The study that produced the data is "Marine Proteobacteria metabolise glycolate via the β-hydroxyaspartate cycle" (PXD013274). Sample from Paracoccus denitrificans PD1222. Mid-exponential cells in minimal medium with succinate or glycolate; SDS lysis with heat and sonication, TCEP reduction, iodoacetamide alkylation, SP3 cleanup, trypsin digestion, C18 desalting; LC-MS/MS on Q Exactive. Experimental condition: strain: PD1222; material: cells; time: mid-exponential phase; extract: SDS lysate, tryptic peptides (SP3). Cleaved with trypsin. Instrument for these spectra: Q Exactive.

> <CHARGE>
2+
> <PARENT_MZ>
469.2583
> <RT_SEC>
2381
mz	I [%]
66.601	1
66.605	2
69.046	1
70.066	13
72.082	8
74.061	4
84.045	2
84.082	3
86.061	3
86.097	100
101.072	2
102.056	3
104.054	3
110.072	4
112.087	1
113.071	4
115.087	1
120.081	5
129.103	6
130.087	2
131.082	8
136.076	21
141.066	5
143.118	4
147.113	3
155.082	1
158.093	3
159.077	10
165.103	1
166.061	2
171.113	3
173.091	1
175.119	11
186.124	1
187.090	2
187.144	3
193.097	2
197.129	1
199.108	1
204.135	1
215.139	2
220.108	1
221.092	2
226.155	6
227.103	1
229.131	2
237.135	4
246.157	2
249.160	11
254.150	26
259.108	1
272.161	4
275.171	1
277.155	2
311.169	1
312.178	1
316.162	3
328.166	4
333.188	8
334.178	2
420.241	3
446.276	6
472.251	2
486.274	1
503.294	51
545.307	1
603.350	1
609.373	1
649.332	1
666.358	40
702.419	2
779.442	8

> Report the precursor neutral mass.
936.502 Da. Working: subtract the proton mass 1.00728 from the m/z, then multiply by 2.

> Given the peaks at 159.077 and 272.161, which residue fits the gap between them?
The distance between the peaks is 113.084, which fits the residue mass of leucine or isoleucine (L/I), 113.084.

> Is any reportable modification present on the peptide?
No modifications to list.

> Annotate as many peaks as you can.
imm. T (74.061), imm. L/I (86.097), imm. R-NH3 (112.087), a2 (131.082), imm. Y (136.076), b2-H2O (141.066), internal GL-CO (143.118), y1-NH3 (158.093), b2 (159.077), internal GL (171.113), y1 (175.119), internal TL-CO (187.144), internal YG-CO (193.097), internal TL-H2O (197.129), internal TL (215.139), internal YG (221.092), y2-NH3 (229.131), y2 (246.157), internal LY-CO (249.160), b3-H2O (254.150), b3 (272.161), internal LY (277.155), y3-NH3 (316.162), y3 (333.188), internal LYG (334.178), y4 (446.276), y5 (503.294), y6-NH3 (649.332), y6 (666.358), y7 (779.442)

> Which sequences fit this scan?
GTLYGLSAR
Conf.: firm, 99%

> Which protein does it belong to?
Glucans biosynthesis protein G (Pden_1314, A1B1M5), residues 201 to 209.

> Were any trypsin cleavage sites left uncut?
Count: 0.

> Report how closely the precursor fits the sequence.
A theoretical m/z of 469.2587 puts the error at -0.9 ppm.